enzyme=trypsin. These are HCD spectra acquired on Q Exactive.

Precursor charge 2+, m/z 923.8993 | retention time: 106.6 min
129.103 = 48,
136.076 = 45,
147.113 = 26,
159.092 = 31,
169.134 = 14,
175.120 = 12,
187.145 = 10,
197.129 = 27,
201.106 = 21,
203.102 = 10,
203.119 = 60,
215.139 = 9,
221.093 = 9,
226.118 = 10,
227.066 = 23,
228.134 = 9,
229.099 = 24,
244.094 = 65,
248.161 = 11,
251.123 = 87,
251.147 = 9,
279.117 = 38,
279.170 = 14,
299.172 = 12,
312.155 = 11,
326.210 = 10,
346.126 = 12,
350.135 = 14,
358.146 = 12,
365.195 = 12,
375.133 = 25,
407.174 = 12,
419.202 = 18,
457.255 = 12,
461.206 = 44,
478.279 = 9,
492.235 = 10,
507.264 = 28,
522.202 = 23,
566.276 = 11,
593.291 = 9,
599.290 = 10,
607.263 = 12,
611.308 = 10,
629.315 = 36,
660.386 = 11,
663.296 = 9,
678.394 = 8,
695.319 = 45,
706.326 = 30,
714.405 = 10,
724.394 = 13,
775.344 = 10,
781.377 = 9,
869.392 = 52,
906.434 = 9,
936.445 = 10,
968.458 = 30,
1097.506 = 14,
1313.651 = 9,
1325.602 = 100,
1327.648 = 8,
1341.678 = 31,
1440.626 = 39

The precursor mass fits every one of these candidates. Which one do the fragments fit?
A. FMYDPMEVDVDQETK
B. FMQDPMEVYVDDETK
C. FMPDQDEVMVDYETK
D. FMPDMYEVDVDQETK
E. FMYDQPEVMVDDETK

B
Matched b and y ions per candidate: 3 for A, 14 for B, 3 for C, 3 for D and 7 for E.

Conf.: probable, 90%
Ion assignments: 129.10 -> y1-H2O | 136.08 -> Imm-Y | 147.11 -> y1 | 248.16 -> y2 | 251.12 -> a2 | 279.12 -> b2 | 346.13 -> internal DET | 358.15 -> internal PME | 375.13 -> internal MQD | 407.17 -> b3 | 492.24 -> y4 | 522.20 -> b4 | 607.26 -> y5 | 663.30 -> y11++ | 706.33 -> y6 | 869.39 -> y7 | 968.46 -> y8 | 1097.51 -> y9 | 1325.60 -> y11 | 1440.63 -> y12